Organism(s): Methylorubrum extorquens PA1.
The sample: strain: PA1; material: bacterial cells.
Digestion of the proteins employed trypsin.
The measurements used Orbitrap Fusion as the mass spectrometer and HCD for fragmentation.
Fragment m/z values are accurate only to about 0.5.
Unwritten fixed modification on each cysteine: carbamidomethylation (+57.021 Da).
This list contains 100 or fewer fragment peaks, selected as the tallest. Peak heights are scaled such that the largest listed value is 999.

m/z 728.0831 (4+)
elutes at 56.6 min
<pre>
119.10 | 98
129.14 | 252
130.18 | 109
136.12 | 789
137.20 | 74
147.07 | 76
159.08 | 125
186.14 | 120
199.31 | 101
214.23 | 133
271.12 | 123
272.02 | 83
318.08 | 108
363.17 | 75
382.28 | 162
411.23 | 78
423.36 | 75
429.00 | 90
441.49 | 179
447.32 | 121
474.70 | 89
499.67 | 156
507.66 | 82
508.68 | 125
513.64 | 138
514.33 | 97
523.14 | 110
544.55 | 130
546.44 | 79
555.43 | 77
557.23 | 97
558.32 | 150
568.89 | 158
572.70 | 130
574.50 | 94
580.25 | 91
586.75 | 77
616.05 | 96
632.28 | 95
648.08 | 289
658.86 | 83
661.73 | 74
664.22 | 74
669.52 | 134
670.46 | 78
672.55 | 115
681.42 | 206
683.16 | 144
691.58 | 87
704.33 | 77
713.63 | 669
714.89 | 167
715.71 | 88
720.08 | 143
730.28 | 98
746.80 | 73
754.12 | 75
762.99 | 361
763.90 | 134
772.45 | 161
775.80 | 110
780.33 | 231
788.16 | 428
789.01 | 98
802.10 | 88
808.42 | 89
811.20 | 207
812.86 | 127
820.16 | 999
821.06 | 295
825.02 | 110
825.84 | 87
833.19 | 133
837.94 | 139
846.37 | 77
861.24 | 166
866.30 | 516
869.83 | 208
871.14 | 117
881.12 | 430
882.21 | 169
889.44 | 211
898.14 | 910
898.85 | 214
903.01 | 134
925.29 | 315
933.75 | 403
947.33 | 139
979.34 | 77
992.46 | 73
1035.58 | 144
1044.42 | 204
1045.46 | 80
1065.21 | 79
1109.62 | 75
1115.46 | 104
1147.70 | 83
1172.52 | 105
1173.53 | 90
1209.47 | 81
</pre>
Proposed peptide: TPHDEWDYAGVNVMM(ox)LSEQKDKDGK - fairly confident, 90%; else TPHDEWDYAGVNVM(ox)MLSEQKDKDGK - doubtful, 5%
Mods: oxidation on M15
Molecular formula: C124H189N33O44S2
Precursor mass error: +0.9 ppm
Matched intensity: 39%
Order taken from the database: T1-E5, W6-Y8, L16-S17, E18-D21, K22-G24
Interpreted peaks (first sequence): 147.07 y1 +K, 447.32 y4 +KDG, 947.33 y8, 1147.70 y10 +LS, 713.63 y12++ +MM(ox), 762.99 y13++ +V, 820.16 y14++ +N, 869.83 y15++ +V, 898.14 y16++ +G, 933.75 y17++ +A, 580.25 b5, 1044.42 b8 +WDY, 1115.46 b9 +A, 558.32 b9++, 1172.52 b10 +G, 586.75 b10++, 808.42 b14++, 129.14 y1-H2O, 186.14 y2-H2O, 704.33 y12-H2O++, 754.12 y13-H2O++, 318.08 b3-H2O, 136.12 immonium Y, 159.08 immonium W, 1045.46 b8 13C, 1173.53 b10 13C